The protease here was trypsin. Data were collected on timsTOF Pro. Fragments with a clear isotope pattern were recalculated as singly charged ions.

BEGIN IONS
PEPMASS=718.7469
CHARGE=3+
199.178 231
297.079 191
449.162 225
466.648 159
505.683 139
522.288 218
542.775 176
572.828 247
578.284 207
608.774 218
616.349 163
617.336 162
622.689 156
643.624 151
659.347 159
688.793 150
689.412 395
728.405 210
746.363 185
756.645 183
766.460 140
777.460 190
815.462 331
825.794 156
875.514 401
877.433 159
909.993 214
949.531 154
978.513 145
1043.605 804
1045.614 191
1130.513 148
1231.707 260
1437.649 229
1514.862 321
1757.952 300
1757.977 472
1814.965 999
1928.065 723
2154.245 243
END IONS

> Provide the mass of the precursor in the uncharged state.
Neutral mass: 2153.219 Da; formula: (m/z − 1.00728) × 3.

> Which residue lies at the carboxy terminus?
K, lysine.

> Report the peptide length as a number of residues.
The peptide is 20 residues long.

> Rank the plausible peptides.
LIIGQN[Deamidated]GILSTPAVSC[Carbamidomethyl]IIRK [95%]

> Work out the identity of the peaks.
a2 199.178, y10²⁺ 572.828, y11²⁺ 616.349, y5 689.412, y15²⁺ 815.462, y7 875.514, y9 1043.605, y11 1231.707, y14 1514.862, y16 1757.952, y17 1814.965, y18 1928.065, precursor 2154.245

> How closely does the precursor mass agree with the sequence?
Taking 718.7487 as the calculated m/z, the error equals -2.5 ppm.